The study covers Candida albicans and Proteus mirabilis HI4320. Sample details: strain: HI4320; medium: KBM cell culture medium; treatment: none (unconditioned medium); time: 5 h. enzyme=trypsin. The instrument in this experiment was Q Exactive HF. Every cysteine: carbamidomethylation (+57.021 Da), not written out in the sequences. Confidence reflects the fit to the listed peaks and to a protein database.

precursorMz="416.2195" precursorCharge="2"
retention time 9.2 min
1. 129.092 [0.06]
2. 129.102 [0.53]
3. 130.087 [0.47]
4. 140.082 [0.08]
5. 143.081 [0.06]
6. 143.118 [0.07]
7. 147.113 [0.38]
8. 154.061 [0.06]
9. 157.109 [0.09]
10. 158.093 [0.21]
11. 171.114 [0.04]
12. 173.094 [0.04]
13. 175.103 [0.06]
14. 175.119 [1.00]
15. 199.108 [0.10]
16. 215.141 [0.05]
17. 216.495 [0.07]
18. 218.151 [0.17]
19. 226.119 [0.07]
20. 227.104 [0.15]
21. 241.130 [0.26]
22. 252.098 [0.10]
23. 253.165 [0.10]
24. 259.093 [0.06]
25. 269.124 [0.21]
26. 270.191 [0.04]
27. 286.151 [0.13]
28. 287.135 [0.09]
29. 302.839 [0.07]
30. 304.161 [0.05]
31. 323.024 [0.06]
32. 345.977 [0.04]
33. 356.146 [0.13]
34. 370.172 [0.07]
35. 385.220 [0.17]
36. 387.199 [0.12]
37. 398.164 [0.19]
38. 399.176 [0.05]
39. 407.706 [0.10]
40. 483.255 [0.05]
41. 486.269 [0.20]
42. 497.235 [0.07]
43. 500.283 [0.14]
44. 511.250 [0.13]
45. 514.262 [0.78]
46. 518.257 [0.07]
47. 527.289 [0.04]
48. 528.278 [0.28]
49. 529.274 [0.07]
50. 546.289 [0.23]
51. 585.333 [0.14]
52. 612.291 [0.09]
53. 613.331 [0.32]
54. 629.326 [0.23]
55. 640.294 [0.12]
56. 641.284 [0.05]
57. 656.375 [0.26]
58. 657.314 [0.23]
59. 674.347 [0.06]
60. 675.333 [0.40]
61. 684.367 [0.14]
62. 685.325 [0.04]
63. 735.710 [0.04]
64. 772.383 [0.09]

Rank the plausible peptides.
R[Deamidated]QNDVAK - 0.95

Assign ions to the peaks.
y1-H2O (129.102), y1-NH3 (130.087), y1 (147.113), y5-H2O (528.278), y6-NH3 (657.314), y5 (546.289), b2-NH3 (269.124), y2 (218.151), b2 (286.151), parent-NH3++ (407.706), y6 (674.347), b6 (685.325)

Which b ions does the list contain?
b2 and b6.